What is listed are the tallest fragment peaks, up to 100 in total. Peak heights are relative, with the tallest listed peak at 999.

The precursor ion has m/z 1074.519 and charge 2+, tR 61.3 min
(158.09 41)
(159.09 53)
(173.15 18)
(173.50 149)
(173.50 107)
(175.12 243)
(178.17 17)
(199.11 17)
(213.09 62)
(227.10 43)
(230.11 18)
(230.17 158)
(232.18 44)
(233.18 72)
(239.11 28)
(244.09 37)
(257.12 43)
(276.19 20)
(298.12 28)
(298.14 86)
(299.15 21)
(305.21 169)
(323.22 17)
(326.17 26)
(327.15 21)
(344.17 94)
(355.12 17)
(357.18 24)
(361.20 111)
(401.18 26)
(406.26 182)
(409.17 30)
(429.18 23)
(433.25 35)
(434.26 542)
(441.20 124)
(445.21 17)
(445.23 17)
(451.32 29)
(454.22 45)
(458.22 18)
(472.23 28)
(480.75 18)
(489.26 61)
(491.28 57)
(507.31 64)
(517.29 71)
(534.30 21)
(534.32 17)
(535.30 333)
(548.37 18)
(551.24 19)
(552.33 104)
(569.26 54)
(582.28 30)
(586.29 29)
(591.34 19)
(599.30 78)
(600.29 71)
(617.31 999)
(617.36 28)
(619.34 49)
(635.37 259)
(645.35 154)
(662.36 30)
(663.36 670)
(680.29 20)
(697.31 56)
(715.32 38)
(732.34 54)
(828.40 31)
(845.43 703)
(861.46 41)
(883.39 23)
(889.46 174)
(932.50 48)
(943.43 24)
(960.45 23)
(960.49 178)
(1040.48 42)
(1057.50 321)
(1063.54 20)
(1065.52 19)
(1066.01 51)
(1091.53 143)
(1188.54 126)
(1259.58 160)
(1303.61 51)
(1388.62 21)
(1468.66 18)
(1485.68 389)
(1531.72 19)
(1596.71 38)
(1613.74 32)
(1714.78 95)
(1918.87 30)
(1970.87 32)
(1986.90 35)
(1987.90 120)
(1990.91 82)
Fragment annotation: y4+ 617.31, y6+ 845.43, b3+ 663.36, b1+ 434.26, y12+ 1485.68, b2+ 535.30, y8+ 1057.50, a3+ 635.37, y1+ 175.12, a1+ 406.26, b6+ 960.49, b5+ 889.46, cleaved tag 305.21, y10+ 1259.58, b3-H2O+ 645.35, b7+ 1091.53, y9+ 1188.54, internal-PDLD 441.20, y2+ 361.20, y14+ 1714.78, y2-NH3+ 344.17, internal-PEA 298.14, y4-H2O+ 599.30, y4-NH3+ 600.29, b2-H2O+ 517.29, a2+ 507.31, internal-PD 213.09, y3+ 489.26, internal-PDLDQQ 697.31, internal-PDLDQ 569.26, y5+ 732.34, immonium W 159.09, precursor-NH3++ 1066.01, b9+ 1303.61, a6+ 932.50, internal-PE 227.10, internal-QQ 257.12, y8-NH3+ 1040.48, y1-NH3+ 158.09, a5+ 861.46, y5-NH3+ 715.32, y13-NH3+ 1596.71, internal-DQ 244.09, y13+ 1613.74, y6-NH3+ 828.40, y3-NH3+ 472.23, internal-PDL 326.17, internal-LDQ 357.18, y7-NH3+ 943.43, y7+ 960.45, internal-PEAM 429.18, y11+ 1388.62, a7+ 1063.54, precursor-H2O++ 1065.52, b11+ 1531.72, y12-NH3+ 1468.66, internal-TQ 230.11, internal-PE-CO 199.11
Suggested sequence: [+304.2071]-ETQPEAMPDLDQQWR, probability 99%
Modifications: a TMTpro tag on the N-terminus
Elemental formula: C86[13C]7H143N23[15N]2O31S
Intensity explained: 82%
Cleavages seen: 14 of 14
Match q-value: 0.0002
Protein's organism: Rattus norvegicus
Neutral mass: 2147.023 Da
Residues whose order the peaks leave open: none

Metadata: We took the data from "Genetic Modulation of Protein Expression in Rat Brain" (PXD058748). The sample was obtained from Rattus norvegicus. Sample details: material: whole brain. The protease here was trypsin. Which instrument and fragmentation? Orbitrap Fusion and HCD.